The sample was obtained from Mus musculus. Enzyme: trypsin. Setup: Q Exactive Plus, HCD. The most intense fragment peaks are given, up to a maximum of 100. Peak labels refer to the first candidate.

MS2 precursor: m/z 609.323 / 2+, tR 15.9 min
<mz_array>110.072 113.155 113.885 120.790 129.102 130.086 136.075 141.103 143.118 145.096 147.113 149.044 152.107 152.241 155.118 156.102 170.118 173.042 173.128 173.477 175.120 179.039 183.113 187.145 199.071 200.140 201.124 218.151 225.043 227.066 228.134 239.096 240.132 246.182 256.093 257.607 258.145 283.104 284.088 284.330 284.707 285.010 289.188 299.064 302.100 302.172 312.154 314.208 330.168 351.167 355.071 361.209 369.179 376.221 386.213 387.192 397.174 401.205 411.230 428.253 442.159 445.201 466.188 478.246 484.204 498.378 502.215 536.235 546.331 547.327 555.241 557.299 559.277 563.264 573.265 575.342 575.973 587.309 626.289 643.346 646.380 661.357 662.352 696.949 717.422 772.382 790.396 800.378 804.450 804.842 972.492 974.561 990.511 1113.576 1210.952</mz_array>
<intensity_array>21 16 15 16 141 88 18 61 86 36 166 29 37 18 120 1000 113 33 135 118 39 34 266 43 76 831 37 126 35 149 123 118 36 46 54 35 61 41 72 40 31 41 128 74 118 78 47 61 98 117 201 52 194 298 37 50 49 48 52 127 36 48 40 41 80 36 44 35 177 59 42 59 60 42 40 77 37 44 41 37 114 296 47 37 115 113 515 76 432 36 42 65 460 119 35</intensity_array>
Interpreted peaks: y(1) +K 147.113 | y(2) +A 218.151 | y(3) +A 289.188 | y(4) +S 376.221 | y(6) +GI 546.331 | y(7) +D 661.357 | y(8) +E 790.396 | y(9) +K(lac) 990.511 | b(2) +NL 228.134 | b(3) +K(lac) 428.253 | b(4) +E 557.299 | y(1)-H2O 129.102 | y(1)-NH3 130.086 | y(2)-NH3 201.124 | y(7)-H2O 643.346 | y(8)-H2O 772.382 | y(8)-NH3++ 387.192 | y(9)-H2O 972.492 | b(3)-NH3 411.230 | a(2) 200.140 | internal GIS 258.145 | internal EDG-H2O 284.088 | internal EDG 302.100 | internal K(lac)EDG 502.215
Candidate sequences:
1. NLK(lac)EDGISAAK - favoured, 75%
Precursor neutral mass: 1216.631 Da